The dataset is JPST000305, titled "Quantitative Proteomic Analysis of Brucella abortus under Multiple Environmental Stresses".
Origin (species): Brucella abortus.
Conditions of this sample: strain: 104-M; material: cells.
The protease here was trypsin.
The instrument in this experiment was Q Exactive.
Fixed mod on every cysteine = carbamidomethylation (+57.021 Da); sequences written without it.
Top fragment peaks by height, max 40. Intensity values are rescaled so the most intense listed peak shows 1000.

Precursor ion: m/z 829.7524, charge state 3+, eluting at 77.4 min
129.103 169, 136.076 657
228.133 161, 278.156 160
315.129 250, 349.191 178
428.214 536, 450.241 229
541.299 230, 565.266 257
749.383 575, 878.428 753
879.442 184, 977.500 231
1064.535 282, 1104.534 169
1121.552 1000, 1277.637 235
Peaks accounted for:
y1-H2O: 129.103
imm. Y: 136.076
b2: 228.133
y2: 278.156
internal NEA: 315.129
y3: 349.191
b4: 428.214
y4: 450.241
b5: 541.299
y5: 565.266
y7: 749.383
y8: 878.428
y9: 977.500
y10: 1064.535
y11-NH3: 1104.534
y11: 1121.552
y13: 1277.637
First choice: INEAIYTLYEGVGSVEAIDTAMK
Estimated probability: 99%
Also possible: n/a
Molecular formula: C110H175N25O38S
Calculated monoisotopic mass: 2486.2251 Da
Bond coverage: 13 of 22
Protein match: Hbd, 3-hydroxybutyryl-CoA dehydrogenase (hbd, Q57AT5)
Organism: Brucella abortus
Termini: one end was not made by the enzyme